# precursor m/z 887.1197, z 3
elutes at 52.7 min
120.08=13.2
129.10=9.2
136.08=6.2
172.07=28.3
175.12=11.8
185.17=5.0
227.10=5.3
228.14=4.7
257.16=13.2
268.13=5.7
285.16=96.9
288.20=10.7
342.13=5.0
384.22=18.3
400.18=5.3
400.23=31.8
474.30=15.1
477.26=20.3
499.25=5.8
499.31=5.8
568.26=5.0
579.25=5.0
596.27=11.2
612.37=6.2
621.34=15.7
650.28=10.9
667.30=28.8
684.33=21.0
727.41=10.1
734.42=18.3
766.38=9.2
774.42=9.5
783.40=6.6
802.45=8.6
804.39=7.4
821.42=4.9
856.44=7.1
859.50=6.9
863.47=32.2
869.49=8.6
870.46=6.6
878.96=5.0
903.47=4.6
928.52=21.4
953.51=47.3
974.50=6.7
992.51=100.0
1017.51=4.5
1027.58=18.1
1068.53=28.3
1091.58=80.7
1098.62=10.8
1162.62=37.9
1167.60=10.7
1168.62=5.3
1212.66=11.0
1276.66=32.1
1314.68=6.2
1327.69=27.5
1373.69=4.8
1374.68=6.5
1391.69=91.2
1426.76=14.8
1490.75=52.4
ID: SSTGPNFLVNLSQFVDPEDIVPGAR (confidence 90%)
PTMs: none
Monoisotopic mass: 2658.3289 Da
Explained intensity: 20%
Bond coverage: 11 of 24
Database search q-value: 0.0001
Measured neutral mass: 2658.337 Da
Residues the ladder does not order: S1-L8, L11-Q13, D19-V21, P22-A24
Assignments: 175.12 (y1) | 400.23 (y4) | 727.41 (y7) | 856.44 (y8) | 953.51 (y9) | 477.26 (y9++) | 1068.53 (y10) | 1167.60 (y11) | 1314.68 (y12) | 878.96 (y16++) | 804.39 (b8) | 903.47 (b9) | 1017.51 (b10) | 1327.69 (b13-H2O) | 120.08 (F immonium)
Likely co-fragmented peptide: NGLVDNAVEELM(+15.99)SVLR, charge 2, m/z 887.96; its peaks: 172.07 (b2) | 285.16 (b3) | 288.20 (y2) | 384.22 (b4) | 474.30 (y4) | 621.34 (y5) | 684.33 (b7) | 734.42 (y6) | 783.40 (b8) | 863.47 (y7) | 992.51 (y8) | 1091.58 (y9) | 1162.62 (y10) | 1276.66 (y11) | 1391.69 (y12) | 1490.75 (y13)

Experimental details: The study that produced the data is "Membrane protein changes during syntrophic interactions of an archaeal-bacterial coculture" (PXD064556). Species listed for the study: Nitratidesulfovibrio vulgaris str. Hildenborough and Methanococcus maripaludis S2. Recorded for this sample: treatment: monoculture; material: whole cells; medium: CCMA medium, anaerobic, 37 °C; time: stationary phase. Protein digestion was performed with trypsin. Acquisition details: instrument Orbitrap Exploris 480, fragmentation HCD.